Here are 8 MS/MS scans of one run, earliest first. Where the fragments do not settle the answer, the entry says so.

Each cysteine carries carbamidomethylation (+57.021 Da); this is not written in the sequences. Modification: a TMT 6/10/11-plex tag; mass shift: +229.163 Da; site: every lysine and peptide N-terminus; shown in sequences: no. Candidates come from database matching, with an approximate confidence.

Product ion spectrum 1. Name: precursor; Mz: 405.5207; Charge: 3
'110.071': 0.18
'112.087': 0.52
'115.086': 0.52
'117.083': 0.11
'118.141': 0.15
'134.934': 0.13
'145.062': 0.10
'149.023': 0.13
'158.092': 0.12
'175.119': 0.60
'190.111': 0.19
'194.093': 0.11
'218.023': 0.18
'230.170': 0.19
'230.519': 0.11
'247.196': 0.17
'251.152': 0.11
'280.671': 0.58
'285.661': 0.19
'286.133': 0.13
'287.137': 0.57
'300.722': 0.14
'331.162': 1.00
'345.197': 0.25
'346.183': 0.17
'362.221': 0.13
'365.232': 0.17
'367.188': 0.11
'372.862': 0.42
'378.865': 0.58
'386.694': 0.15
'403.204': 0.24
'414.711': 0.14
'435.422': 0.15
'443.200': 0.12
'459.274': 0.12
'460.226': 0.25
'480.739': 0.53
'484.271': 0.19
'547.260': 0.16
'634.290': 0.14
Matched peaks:
y1	175.119
y3	346.183
y4	403.204
y5	460.226
y6	547.260
b1	345.197
b2^2	251.152
y1-NH3	158.092
y5-NH3	443.200
y8-H3PO4^2	386.694
b2-NH3	484.271
b3-H3PO4^2	285.661
b7-H3PO4^2	414.711
precursor-H3PO4^3	372.862
immonium R-NH3	112.087
cleaved tag	230.170
First choice: DRS[+79.9663]SGGGNR [0.95]
Formula: C40[13C]4H77N17[15N]O20P
Calculated mass: 1213.5404 Da
Backbone bonds with an ion: 7 of 8
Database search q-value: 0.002
Organism: Chlamydomonas reinhardtii
Order not fixed by the main ion series: G7-N8

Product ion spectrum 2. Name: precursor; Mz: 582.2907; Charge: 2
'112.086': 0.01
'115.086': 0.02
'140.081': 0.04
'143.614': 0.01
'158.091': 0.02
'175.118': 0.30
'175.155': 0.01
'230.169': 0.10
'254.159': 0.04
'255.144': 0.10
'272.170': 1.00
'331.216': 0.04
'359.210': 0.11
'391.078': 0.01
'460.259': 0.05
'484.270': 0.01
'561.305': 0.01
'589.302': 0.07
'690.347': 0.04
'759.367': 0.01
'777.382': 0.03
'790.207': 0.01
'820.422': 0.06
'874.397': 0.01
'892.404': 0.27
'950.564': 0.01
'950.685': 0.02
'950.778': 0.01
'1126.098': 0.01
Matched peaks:
y1	175.118
y2	272.170
b1	359.210
b2	460.259
b3	589.302
b4	690.347
b5	777.382
b6	892.404
y1-NH3	158.091
y2-H2O	254.159
y2-NH3	255.144
b5-H2O	759.367
b6-H2O	874.397
a1	331.216
a3	561.305
immonium R-NH3	112.086
cleaved tag	230.169
First choice: ETETSDPR [0.98]
Formula: C44[13C]4H79N12[15N]O20
Calculated mass: 1162.5669 Da
Backbone bonds with an ion: 7 of 7
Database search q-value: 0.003
Organism: Chlamydomonas reinhardtii
Order not fixed by the main ion series: none

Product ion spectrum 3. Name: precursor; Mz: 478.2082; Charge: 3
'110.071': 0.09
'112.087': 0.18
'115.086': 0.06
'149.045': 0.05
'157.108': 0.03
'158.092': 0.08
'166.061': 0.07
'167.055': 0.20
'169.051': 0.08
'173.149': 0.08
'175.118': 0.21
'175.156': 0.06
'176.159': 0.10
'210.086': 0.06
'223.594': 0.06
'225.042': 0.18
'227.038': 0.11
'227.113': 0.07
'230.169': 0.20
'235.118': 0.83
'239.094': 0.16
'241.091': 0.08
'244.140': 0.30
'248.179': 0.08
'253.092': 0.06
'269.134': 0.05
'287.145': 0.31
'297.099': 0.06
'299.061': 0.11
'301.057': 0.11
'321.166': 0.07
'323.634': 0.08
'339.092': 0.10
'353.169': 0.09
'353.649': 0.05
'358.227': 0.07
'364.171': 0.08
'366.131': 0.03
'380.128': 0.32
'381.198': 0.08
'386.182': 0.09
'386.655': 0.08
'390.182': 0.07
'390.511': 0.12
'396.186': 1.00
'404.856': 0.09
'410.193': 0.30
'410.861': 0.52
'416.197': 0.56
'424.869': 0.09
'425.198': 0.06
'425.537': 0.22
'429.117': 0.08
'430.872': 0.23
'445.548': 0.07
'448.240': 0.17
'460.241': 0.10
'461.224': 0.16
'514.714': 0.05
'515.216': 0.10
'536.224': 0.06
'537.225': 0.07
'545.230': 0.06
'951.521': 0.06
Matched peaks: none
First choice: none found

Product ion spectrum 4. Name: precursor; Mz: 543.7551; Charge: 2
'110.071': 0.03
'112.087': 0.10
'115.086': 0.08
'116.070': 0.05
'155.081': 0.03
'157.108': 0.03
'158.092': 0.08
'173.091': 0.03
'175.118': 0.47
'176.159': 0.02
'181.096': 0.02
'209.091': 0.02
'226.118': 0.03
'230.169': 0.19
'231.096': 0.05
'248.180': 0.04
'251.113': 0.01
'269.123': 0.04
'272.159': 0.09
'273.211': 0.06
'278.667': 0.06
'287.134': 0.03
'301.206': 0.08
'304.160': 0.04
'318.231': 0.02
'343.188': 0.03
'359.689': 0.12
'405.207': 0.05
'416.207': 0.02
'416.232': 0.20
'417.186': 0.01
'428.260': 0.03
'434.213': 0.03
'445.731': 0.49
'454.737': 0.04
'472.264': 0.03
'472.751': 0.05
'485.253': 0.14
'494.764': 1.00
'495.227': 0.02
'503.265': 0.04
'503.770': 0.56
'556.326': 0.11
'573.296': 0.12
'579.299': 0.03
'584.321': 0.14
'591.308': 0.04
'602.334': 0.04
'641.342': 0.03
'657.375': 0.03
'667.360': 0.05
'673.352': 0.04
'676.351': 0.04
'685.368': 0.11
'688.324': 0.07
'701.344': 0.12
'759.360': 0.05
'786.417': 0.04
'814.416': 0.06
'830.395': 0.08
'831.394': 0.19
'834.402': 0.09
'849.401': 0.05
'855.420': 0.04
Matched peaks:
y1	175.118
y2	304.160
y3	405.207
b1	301.206
b2	416.232
y1-H2O	157.108
y1-NH3	158.092
y2-NH3	287.134
y5-H3PO4	573.296
y6-H3PO4	688.324
b3-H3PO4	485.253
b4-H3PO4	584.321
b5-H3PO4	685.368
b6-H3PO4	814.416
a1	273.211
precursor-H3PO4^2	494.764
int(TE)	231.096
immonium R-NH3	112.087
cleaved tag	230.169
First choice: ADS[+79.9663]VTER [0.85]; else ADSVT[+79.9663]ER [0.10]
Positional isomers that this scan does not fully resolve.
Formula: C38[13C]4H73N11[15N]O19P
Calculated mass: 1085.4957 Da
Backbone bonds with an ion: 5 of 6
Order not fixed by the main ion series: S3-V4

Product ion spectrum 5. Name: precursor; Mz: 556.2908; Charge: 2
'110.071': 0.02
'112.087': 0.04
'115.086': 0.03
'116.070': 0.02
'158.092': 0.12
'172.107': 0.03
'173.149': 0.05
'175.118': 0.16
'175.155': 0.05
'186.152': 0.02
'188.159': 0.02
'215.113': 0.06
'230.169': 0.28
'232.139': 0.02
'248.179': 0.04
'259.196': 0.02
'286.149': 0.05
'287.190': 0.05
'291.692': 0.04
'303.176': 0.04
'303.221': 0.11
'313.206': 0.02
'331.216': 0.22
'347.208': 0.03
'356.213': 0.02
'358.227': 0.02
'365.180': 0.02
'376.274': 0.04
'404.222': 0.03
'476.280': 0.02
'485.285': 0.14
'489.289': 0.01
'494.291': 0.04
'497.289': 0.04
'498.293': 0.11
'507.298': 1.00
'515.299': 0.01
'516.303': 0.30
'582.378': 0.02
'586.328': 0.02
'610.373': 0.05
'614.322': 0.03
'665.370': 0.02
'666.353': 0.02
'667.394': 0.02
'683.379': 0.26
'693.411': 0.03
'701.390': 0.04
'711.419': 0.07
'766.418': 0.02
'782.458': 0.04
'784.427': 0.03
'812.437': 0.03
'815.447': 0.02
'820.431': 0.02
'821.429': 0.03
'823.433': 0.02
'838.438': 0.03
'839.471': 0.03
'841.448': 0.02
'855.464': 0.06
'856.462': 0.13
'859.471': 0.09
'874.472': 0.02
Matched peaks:
y1	175.118
y2	232.139
y3	303.176
y4	404.222
b1	331.216
y1-NH3	158.092
y2-NH3	215.113
y3-NH3	286.149
y6-H3PO4	586.328
y7-H3PO4	683.379
b3-H3PO4	497.289
b4-H3PO4	610.373
b5-H3PO4	711.419
b6-H3PO4	782.458
b7-H3PO4	839.471
a1	303.221
precursor-H3PO4^2	507.298
immonium R-NH3	112.087
cleaved tag	230.169
First choice: TPS[+79.9663]LTAGR [0.75]; else TPSLT[+79.9663]AGR [0.10]; else T[+79.9663]PSLTAGR [0.05]
Positional isomers that this scan does not fully resolve.
Organism: Chlamydomonas reinhardtii

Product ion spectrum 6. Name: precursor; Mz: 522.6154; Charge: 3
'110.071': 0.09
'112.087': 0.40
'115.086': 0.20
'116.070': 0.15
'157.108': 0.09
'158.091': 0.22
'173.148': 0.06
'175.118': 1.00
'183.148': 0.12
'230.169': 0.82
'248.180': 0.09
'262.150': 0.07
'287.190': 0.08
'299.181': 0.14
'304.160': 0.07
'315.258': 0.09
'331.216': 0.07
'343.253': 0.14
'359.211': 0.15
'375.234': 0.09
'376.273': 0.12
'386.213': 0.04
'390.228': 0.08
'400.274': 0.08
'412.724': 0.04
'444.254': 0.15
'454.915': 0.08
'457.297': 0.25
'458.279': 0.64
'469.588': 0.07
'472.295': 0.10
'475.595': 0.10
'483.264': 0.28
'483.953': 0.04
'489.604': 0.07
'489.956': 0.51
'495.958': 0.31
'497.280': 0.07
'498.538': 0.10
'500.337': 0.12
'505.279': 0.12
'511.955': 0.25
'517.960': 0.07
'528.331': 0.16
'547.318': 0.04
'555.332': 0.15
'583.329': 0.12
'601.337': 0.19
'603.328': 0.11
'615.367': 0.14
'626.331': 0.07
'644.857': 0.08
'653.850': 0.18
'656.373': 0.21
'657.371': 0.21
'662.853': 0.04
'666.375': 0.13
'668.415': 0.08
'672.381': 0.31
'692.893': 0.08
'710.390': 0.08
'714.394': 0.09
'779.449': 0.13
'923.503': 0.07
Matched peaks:
y1	175.118
y2	262.150
y3	375.234
b1	287.190
b2	400.274
b3	457.297
b4	528.331
b5	615.367
b6	672.381
y1-H2O	157.108
y1-NH3	158.091
y4-H3PO4	444.254
b10-H3PO4^2	547.318
a4	500.337
precursor-H3PO4^3	489.956
immonium R-NH3	112.087
cleaved tag	230.169
First choice: GLGASGPVRS[+79.9663]LSR [0.95]
Formula: C60[13C]4H114N20[15N]O22P
Calculated mass: 1564.8289 Da
Backbone bonds with an ion: 9 of 12
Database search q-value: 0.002
Organism: Chlamydomonas reinhardtii
Order not fixed by the main ion series: P7-S10

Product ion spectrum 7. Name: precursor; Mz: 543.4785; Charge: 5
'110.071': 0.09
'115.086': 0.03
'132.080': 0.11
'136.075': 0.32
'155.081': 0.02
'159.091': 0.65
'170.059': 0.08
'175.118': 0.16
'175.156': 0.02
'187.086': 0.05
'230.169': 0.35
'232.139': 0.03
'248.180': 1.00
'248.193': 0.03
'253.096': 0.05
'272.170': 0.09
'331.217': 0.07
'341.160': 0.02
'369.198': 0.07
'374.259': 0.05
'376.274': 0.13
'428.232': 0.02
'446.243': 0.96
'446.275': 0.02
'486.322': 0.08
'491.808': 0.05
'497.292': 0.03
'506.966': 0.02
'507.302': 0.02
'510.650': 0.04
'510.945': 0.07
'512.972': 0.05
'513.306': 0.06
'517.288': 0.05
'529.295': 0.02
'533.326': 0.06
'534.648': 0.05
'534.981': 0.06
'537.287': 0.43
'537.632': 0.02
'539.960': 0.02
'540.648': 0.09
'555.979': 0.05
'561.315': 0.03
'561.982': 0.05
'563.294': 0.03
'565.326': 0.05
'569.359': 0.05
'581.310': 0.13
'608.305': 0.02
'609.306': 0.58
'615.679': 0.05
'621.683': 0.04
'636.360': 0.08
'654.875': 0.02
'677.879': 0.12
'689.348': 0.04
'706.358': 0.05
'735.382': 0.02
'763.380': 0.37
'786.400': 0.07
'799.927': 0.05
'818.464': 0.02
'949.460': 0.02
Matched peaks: none
First choice: unassigned

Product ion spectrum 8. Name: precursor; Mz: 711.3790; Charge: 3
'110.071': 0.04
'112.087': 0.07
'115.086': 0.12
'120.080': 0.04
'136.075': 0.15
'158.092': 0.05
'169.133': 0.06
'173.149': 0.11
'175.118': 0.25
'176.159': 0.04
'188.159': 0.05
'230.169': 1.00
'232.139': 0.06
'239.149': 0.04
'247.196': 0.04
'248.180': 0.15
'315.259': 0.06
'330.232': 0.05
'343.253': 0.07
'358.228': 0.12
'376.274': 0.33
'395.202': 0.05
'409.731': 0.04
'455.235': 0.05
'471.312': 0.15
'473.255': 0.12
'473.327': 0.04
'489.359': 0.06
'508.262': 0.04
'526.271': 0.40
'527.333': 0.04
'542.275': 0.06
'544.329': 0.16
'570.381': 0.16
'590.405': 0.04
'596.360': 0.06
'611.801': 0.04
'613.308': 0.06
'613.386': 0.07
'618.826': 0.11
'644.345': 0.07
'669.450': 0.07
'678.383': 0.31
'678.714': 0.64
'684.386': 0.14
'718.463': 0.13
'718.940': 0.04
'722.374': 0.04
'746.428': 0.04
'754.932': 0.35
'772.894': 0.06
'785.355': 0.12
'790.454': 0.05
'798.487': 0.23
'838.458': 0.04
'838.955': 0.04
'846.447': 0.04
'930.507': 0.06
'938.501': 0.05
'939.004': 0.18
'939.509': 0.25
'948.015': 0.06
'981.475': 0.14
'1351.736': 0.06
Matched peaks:
y1	175.118
y2	232.139
b1	343.253
b2	471.312
b3	570.381
b4	669.450
b5	798.487
b7^2	527.333
b12^2	754.932
b13^2	790.454
y1-NH3	158.092
y5-H3PO4	455.235
y6-H3PO4	526.271
y9-H3PO4	785.355
y11-H3PO4	981.475
y13-H3PO4^2	618.826
y17-H3PO4^2	846.447
b17-H3PO4^2	930.507
a1	315.259
precursor-H3PO4^3	678.714
immonium R-NH3	112.087
cleaved tag	230.169
First choice: LQVVEVRPVGSDAPGS[+79.9663]GR [0.90]
Formula: C85[13C]4H152N26[15N]O31P
Calculated mass: 2131.0990 Da
Backbone bonds with an ion: 10 of 17
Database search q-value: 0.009
Organism: Chlamydomonas reinhardtii
Order not fixed by the main ion series: V6-R7, P8-D12, P14-S16

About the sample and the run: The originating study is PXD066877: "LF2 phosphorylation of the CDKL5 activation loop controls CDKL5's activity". Material from Chlamydomonas reinhardtii was analysed. Sample conditions: method: TMT 6-plex, Q Exactive Plus. Protease for the digest: trypsin. Fragmentation method: HCD.